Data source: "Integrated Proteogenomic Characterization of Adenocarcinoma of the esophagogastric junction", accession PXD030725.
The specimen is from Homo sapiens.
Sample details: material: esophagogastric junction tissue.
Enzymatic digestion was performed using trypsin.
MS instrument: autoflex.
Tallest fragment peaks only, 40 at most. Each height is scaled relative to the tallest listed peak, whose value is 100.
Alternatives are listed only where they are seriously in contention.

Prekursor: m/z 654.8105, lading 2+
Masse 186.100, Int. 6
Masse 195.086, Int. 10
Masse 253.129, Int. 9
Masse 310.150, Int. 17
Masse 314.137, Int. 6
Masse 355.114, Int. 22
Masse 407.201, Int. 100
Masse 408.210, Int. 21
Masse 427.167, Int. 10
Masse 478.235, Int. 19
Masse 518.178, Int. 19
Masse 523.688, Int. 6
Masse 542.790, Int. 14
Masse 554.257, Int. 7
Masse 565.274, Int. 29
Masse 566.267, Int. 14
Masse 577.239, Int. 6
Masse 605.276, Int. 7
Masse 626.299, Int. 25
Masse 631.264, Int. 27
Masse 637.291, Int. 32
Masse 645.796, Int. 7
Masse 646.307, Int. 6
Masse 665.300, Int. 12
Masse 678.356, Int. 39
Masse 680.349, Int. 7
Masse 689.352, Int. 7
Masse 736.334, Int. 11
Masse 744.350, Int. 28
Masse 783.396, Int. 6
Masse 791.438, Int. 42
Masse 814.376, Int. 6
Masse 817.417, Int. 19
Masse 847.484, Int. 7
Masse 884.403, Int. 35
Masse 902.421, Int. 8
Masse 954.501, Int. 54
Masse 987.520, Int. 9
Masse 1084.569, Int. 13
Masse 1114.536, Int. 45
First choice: GHC[Carbamidomethyl]YLLSAPGPH, probability 99%
PTMs: carbamidomethylation on C3; Elemental formula: C58H85N17O16S; Calculated monoisotopic mass: 1307.6081 Da; Precursor error: -1.3 ppm; Intensity explained: 70%; Cleavages seen: 10 of 11; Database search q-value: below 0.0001; Protein match: GTPase IMAP family member 1 (GIMAP1, Q8WWP7); Protein's organism: Homo sapiens; Observed mass: 1307.606 Da; Termini: one end was not made by the enzyme; Order not fixed by the main ion series: P11-H12
Fragment matches:
- b2, 195.086
- y2, 253.129
- y3, 310.150
- b3, 355.114
- y4, 407.201
- y5, 478.235
- b4, 518.178
- y6, 565.274
- y11++, 626.299
- b5, 631.264
- precursor-H2O++, 645.796
- precursor-NH3++, 646.307
- y7, 678.356
- b6, 744.350
- y8, 791.438
- b8-H2O, 884.403
- b8, 902.421
- y9, 954.501
- y10, 1114.536